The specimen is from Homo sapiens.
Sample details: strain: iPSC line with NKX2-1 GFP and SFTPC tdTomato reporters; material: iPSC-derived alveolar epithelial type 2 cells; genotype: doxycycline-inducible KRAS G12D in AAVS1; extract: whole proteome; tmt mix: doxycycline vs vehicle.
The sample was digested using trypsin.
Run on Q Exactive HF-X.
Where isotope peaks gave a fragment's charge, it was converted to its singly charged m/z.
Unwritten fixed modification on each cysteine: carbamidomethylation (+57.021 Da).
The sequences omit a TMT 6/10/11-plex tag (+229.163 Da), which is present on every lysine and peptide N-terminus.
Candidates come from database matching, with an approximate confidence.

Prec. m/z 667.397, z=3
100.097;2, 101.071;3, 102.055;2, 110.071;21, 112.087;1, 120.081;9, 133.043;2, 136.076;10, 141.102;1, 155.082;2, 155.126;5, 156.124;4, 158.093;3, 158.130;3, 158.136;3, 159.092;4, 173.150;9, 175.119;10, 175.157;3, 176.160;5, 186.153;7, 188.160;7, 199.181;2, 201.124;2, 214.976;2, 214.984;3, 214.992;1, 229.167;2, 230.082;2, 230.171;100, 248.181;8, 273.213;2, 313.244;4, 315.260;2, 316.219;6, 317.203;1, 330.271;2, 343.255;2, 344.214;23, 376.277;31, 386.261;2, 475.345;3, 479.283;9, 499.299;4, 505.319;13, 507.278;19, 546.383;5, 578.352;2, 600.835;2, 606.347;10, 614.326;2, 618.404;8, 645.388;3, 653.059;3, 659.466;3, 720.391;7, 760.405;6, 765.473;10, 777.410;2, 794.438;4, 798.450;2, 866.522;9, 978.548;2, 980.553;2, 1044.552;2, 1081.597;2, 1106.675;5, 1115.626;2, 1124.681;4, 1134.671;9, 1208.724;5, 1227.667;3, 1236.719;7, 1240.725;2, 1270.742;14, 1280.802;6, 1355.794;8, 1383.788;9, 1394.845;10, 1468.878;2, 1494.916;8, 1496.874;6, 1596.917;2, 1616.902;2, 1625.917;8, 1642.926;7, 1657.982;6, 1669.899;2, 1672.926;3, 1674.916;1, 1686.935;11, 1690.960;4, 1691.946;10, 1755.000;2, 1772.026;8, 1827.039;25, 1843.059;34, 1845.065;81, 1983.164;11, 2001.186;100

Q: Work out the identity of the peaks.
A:
102.055 imm. E
120.081 imm. F
136.076 imm. Y
230.171 intact tag
316.219 a1
344.214 b1
376.277 y1
479.283 a2
505.319 y2
507.278 b2
578.352 a3
606.347 b3
618.404 y3
720.391 b4
765.473 y4
777.410 b5
866.522 y5
1106.675 a6
1134.671 b6
1280.802 y7
1394.845 y8

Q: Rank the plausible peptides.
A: NYVNGKTFLEK
Confidence: secure

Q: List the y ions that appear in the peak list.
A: y1, y2, y3, y4, y5, y7 and y8.

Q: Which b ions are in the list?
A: b1, b2, b3, b4, b5 and b6.

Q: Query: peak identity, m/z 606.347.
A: What appears at m/z 606.347 is b3, namely the first 3 residues (NYV), charge 1+.